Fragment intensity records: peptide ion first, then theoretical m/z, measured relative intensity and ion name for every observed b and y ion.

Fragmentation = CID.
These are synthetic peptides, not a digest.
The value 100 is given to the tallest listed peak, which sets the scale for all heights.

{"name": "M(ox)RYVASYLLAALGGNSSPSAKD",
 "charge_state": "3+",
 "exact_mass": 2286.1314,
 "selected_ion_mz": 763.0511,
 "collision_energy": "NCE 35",
 "ms2": {"259.134": [1, "y5(2+)"],"262.140": [7, "y2"],"304.144": [1, "b2"],"319.160": [1, "b5(2+)"],"333.177": [2, "y3"],"346.167": [1, "y7(2+)"],"362.676": [1, "b6(2+)"],"403.188": [1, "y8(2+)"],"420.209": [1, "y4"],"444.208": [1, "b7(2+)"],"460.209": [1, "y10(2+)"],"467.207": [1, "b3"],"500.750": [2, "b8(2+)"],"516.751": [1, "y11(2+)"],"517.262": [70, "y5"],"552.270": [1, "y12(2+)"],"557.292": [4, "b9(2+)"],"566.276": [1, "b4"],"592.810": [13, "b10(2+)"],"604.294": [20, "y6"],"628.329": [22, "b11(2+)"],"637.313": [1, "b5"],"644.331": [1, "y14(2+)"],"684.871": [33, "b12(2+)"],"691.326": [5, "y7"],"700.873": [1, "y15(2+)"],"713.382": [35, "b13(2+)"],"724.345": [1, "b6"],"741.892": [6, "b14(2+)"],"782.404": [1, "y16(2+)"],"798.914": [11, "b15(2+)"],"805.369": [6, "y8"],"825.920": [1, "y17(2+)"],"842.430": [42, "b16(2+)"],"861.439": [1, "y18(2+)"],"862.390": [16, "y9"],"885.946": [100, "b17(2+)"],"887.408": [14, "b7"],"910.973": [1, "y19(2+)"],"919.412": [25, "y10"],"934.472": [2, "b18(2+)"],"977.988": [11, "b19(2+)"],"992.505": [1, "y20(2+)"],"1000.492": [2, "b8"],"1013.507": [66, "b20(2+)"],"1032.496": [4, "y11"],"1070.555": [1, "y21(2+)"],"1077.554": [1, "b21(2+)"],"1103.533": [2, "y12"],"1113.576": [2, "b9"],"1174.570": [1, "y13"],"1184.613": [2, "b10"],"1255.650": [2, "b11"],"1287.654": [1, "y14"],"1368.734": [1, "b12"],"1400.738": [1, "y15"],"1425.756": [1, "b13"],"1482.777": [1, "b14"],"1683.852": [1, "b16"]}}

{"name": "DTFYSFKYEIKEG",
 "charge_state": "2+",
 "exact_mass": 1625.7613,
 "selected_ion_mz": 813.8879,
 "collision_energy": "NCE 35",
 "ms2": {"333.177": [15, "y3"],"364.150": [5, "b3"],"445.208": [1, "b7(2+)"],"446.261": [16, "y4"],"507.269": [1, "y8(2+)"],"526.740": [2, "b8(2+)"],"527.214": [5, "b4"],"550.785": [2, "y9(2+)"],"575.304": [5, "y5"],"591.261": [1, "b9(2+)"],"614.246": [6, "b5"],"632.316": [9, "y10(2+)"],"647.803": [1, "b10(2+)"],"705.851": [29, "y11(2+)"],"711.851": [4, "b11(2+)"],"738.367": [21, "y6"],"756.374": [18, "y12(2+)"],"761.314": [8, "b6"],"776.372": [100, "b12(2+)"],"866.462": [13, "y7"],"889.409": [3, "b7"],"1013.530": [15, "y8"],"1052.472": [10, "b8"],"1100.562": [34, "y9"],"1181.515": [39, "b9"],"1263.626": [13, "y10"],"1294.599": [54, "b10"],"1410.694": [2, "y11"],"1422.694": [8, "b11"],"1511.742": [1, "y12"]}}

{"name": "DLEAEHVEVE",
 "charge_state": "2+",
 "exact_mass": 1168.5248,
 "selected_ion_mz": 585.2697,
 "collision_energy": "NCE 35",
 "ms2": {"229.118": [8, "b2"],"247.129": [32, "y2"],"358.161": [6, "b3"],"371.174": [1, "y6(2+)"],"376.171": [2, "y3"],"397.688": [1, "b7(2+)"],"429.198": [3, "b4"],"462.209": [6, "b8(2+)"],"471.214": [5, "y8(2+)"],"475.240": [3, "y4"],"511.743": [42, "b9(2+)"],"527.756": [1, "y9(2+)"],"558.241": [2, "b5"],"612.299": [4, "y5"],"695.299": [4, "b6"],"741.341": [5, "y6"],"794.368": [10, "b7"],"812.378": [13, "y7"],"923.411": [90, "b8"],"941.421": [17, "y8"],"1022.479": [100, "b9"]}}

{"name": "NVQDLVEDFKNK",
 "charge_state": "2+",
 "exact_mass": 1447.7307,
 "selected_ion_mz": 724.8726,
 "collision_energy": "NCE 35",
 "ms2": {"214.119": [5, "b2"],"261.156": [18, "y2"],"342.177": [11, "b3"],"389.251": [9, "y3"],"440.232": [11, "y7(2+)"],"457.204": [31, "b4"],"496.774": [6, "y8(2+)"],"536.319": [66, "y4"],"554.288": [7, "y9(2+)"],"570.288": [29, "b5"],"618.317": [86, "y10(2+)"],"651.346": [55, "y5"],"667.851": [20, "y11(2+)"],"669.357": [25, "b6"],"780.389": [100, "y6"],"798.399": [11, "b7"],"879.457": [92, "y7"],"913.426": [23, "b8"],"992.541": [57, "y8"],"1060.495": [12, "b9"],"1107.568": [73, "y9"],"1188.589": [7, "b10"],"1235.627": [47, "y10"],"1302.632": [9, "b11"]}}

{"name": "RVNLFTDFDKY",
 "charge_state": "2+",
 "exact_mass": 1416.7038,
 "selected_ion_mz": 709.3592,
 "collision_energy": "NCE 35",
 "ms2": {"256.177": [1, "b2"],"310.176": [19, "y2"],"315.690": [1, "b5(2+)"],"344.153": [1, "y5(2+)"],"366.214": [1, "b6(2+)"],"370.220": [4, "b3"],"423.727": [1, "b7(2+)"],"425.203": [5, "y3"],"483.304": [19, "b4"],"572.271": [32, "y4"],"581.774": [1, "y9(2+)"],"618.822": [3, "b10(2+)"],"630.372": [33, "b5"],"631.309": [8, "y10(2+)"],"687.298": [13, "y5"],"731.420": [18, "b6"],"788.346": [6, "y6"],"846.447": [85, "b7"],"935.415": [4, "y7"],"993.515": [43, "b8"],"1048.499": [1, "y8"],"1108.542": [100, "b9"],"1162.542": [1, "y9"],"1236.637": [9, "b10"],"1261.610": [1, "y10"]}}

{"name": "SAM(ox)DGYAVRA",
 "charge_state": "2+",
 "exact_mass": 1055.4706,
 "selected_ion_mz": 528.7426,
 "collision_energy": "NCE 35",
 "ms2": {"159.076": [1, "b2"],"246.156": [15, "y2"],"290.166": [1, "y5(2+)"],"306.112": [5, "b3"],"345.224": [9, "y3"],"376.190": [1, "y7(2+)"],"416.262": [17, "y4"],"421.139": [4, "b4"],"449.708": [100, "y8(2+)"],"478.160": [4, "b5"],"484.219": [20, "b9(2+)"],"485.227": [17, "y9(2+)"],"579.325": [12, "y5"],"636.346": [7, "y6"],"641.224": [5, "b6"],"712.261": [4, "b7"],"751.373": [52, "y7"],"811.329": [9, "b8"],"898.409": [6, "y8"],"967.430": [1, "b9"],"969.446": [1, "y9"]}}

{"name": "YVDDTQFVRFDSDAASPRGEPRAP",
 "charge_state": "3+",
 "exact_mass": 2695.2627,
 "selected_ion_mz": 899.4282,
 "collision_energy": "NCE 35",
 "ms2": {"263.139": [1, "b2"],"285.156": [1, "y5(2+)"],"343.209": [2, "y3"],"378.166": [1, "b3"],"440.243": [45, "y8(2+)"],"440.262": [45, "y4"],"483.759": [2, "y9(2+)"],"493.193": [1, "b4"],"519.278": [1, "y10(2+)"],"554.797": [63, "y11(2+)"],"562.772": [1, "b9(2+)"],"569.304": [1, "y5"],"594.241": [1, "b5"],"612.310": [1, "y12(2+)"],"626.326": [3, "y6"],"636.306": [1, "b10(2+)"],"655.826": [26, "y13(2+)"],"693.820": [1, "b11(2+)"],"713.339": [2, "y14(2+)"],"722.299": [1, "b6"],"737.336": [2, "b12(2+)"],"782.427": [1, "y7"],"786.874": [3, "y15(2+)"],"794.849": [2, "b13(2+)"],"869.368": [7, "b7"],"879.480": [1, "y8"],"909.402": [1, "b16(2+)"],"914.458": [1, "y17(2+)"],"968.436": [1, "b8"],"1035.979": [4, "b18(2+)"],"1037.549": [1, "y10"],"1052.022": [1, "y19(2+)"],"1064.490": [3, "b19(2+)"],"1102.546": [1, "y20(2+)"],"1108.586": [1, "y11"],"1124.537": [3, "b9"],"1129.011": [100, "b20(2+)"],"1177.538": [1, "b21(2+)"],"1217.573": [1, "y22(2+)"],"1255.588": [1, "b22(2+)"],"1271.605": [1, "b10"],"1310.645": [1, "y13"],"1386.632": [16, "b11"],"1473.664": [1, "b12"],"1572.740": [1, "y15"],"1588.691": [24, "b13"],"1659.729": [1, "b14"],"1730.766": [1, "b15"],"1817.798": [1, "b16"]}}